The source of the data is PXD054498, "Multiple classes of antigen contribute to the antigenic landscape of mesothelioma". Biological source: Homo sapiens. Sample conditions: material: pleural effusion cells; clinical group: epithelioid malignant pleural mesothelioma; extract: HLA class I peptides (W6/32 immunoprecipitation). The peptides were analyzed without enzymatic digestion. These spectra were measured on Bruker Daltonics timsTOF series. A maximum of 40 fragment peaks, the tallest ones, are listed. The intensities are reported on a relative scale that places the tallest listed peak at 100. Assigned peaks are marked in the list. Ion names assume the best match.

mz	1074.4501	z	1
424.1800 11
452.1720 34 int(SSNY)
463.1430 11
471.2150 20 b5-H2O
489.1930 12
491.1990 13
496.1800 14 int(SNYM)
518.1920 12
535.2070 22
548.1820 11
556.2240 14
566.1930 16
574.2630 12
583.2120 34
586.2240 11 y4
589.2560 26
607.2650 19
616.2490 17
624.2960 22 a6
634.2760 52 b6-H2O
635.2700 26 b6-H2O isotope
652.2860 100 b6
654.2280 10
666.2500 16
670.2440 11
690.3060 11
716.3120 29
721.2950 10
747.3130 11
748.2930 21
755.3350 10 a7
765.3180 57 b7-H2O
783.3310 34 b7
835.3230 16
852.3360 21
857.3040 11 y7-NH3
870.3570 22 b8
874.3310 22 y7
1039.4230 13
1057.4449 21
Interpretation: TVSSNYMSW
Assignment confidence: 99%
Mods: none
Theoretical neutral mass: 1073.4488 Da
Precursor error: -5.6 ppm
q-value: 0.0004
Neutral mass: 1073.443 Da
Residues whose order the peaks leave open: T1-V2, S3-N5